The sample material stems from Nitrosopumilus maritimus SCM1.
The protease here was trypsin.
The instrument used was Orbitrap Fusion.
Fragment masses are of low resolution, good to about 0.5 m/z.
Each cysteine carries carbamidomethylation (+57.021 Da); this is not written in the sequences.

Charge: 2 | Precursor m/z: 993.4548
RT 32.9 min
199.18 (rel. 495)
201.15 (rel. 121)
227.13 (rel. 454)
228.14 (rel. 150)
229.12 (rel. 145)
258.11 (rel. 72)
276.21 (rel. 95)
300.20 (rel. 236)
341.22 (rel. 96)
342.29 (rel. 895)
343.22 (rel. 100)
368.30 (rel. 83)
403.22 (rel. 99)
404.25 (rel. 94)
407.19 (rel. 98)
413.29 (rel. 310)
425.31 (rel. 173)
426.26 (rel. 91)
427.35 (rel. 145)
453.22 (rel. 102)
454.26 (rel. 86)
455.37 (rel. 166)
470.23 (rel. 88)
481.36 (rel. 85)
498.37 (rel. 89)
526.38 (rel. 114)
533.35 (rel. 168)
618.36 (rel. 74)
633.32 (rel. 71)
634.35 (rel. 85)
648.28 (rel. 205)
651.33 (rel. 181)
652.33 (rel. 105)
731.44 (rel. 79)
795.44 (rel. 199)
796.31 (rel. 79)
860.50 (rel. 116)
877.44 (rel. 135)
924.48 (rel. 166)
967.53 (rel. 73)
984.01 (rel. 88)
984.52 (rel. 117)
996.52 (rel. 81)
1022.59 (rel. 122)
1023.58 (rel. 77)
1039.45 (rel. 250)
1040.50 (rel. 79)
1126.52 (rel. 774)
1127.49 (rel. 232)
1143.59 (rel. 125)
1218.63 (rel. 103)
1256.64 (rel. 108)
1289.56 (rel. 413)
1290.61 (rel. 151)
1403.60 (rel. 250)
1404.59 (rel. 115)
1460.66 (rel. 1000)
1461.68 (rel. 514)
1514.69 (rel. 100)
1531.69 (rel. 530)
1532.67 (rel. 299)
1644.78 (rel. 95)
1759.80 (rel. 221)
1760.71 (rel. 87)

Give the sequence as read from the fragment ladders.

A neutral mass of 1984.895 Da follows from the precursor at m/z 993.4548 with charge 2+.

y ladder (C-terminus first), start = water + proton (19.018):
y2 276.21: +257.19 = a gap that fits A + W, or C(+57.02) + P, or E + K/Q, or R + T (order open)
y3 404.25: +128.04 = K/Q
y4 533.35: +129.10 = E
y5 648.28: +114.93 = D
y6 795.44: +147.16 = F
y7 924.48: +129.04 = E
y8 1039.45: +114.97 = D
y9 1126.52: +87.07 = S
y10 1289.56: +163.04 = Y
y11 1403.60: +114.04 = N
y12 1460.66: +57.06 = G
y13 1531.69: +71.03 = A
y14 1644.78: +113.09 = L/I
y15 1759.80: +115.02 = D
MH+ minus the last y ion: 226.10 = a gap that fits E + P, or L/I + L/I (order open)

b ladder as read from the N-terminus, with a proton (1.007) as the base:
b2 227.13: +226.12 = a gap that fits E + P, or L/I + L/I (order open)
b3 342.29: +115.16 = D
b4 455.37: +113.08 = L/I
b5 526.38: +71.01 = A
b ion 860.50: +334.12 = a stretch of undetermined residues

So far the sequence reads <226.12>DLAGNYSDEFDE(K/Q)<257.19>, with masses in place of the unread parts. Leu and Ile weigh the same, so both are written L.

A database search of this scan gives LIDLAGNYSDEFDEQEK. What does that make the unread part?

The gap of 226.12 is LI, calculated 226.168.
The gap of 257.19 is EK, calculated 257.138.
Total: 1984.890 Da calculated, 1984.895 Da from the precursor.

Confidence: 99%
Fragment annotation:
* 276.21 = y2
* 404.25 = y3
* 533.35 = y4
* 648.28 = y5
* 795.44 = y6
* 924.48 = y7
* 1039.45 = y8
* 1126.52 = y9
* 1289.56 = y10
* 1403.60 = y11
* 1460.66 = y12
* 1531.69 = y13
* 1644.78 = y14
* 1759.80 = y15
* 227.13 = b2
* 342.29 = b3
* 455.37 = b4
* 526.38 = b5
* 860.50 = b8
* 258.11 = y2-H2O
* 1514.69 = y13-NH3
* 199.18 = a2
* 427.35 = a4
* 498.37 = a5
* 984.52 = parent-H2O 2+
* 796.31 = y6 iso1
* 1040.50 = y8 iso1
* 1127.49 = y9 iso1
* 1290.61 = y10 iso1
* 1404.59 = y11 iso1
* 1461.68 = y12 iso1
* 1532.67 = y13 iso1
* 1760.71 = y15 iso1